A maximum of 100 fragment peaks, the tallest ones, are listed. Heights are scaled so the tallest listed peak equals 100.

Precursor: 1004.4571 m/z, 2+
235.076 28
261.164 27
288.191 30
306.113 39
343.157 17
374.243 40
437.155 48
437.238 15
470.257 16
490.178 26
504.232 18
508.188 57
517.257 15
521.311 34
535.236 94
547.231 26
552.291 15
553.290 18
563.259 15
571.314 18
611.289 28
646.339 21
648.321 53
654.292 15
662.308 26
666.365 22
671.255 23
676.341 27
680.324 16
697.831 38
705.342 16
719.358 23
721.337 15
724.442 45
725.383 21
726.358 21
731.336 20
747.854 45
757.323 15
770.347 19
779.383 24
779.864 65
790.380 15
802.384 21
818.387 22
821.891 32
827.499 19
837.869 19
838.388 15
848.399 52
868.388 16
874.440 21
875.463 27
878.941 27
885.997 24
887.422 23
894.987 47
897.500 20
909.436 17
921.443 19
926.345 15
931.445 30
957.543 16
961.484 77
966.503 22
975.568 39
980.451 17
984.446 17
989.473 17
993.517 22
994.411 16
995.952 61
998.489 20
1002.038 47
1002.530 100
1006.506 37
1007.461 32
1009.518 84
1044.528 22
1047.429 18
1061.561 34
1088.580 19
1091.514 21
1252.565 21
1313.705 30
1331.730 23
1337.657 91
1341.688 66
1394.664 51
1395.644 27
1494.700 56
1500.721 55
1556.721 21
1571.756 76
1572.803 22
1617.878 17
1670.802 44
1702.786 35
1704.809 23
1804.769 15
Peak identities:
535.236  y5
648.321  y6 +L
719.358  y7 +A
848.399  y8 +E
961.484  y9 +L
1337.657  y12 +NYV
1500.721  y13 +Y
1571.756  y14 +A
1702.786  y15 +M
887.422  y16++ +A
235.076  b2 +M[Oxidation]S
306.113  b3 +A
437.155  b4 +M
508.188  b5 +A
671.255  b6 +Y
1047.429  b9 +NYV
1804.769  b16
490.178  b5-H2O
995.952  precursor-NH3++
Best match: M[Oxidation]SAMAYNYVLEALSEN[Deamidated]GK
Chance of being right: 85%
Modifications: oxidation on M1 and deamidation on N16
Intensity explained: 29%
Cleavages seen: 11 of 17
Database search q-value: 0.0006
Observed mass: 2006.900 Da
Order not fixed by the main ion series: M1-S2, N7-V9, S14-N16, G17-K18

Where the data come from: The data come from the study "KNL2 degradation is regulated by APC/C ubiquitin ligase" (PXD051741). Sample species: Arabidopsis thaliana. Conditions of this sample: extract: IgG bead affinity purification, in-gel tryptic digest. Proteolysis: trypsin. MS/MS acquired on maXis.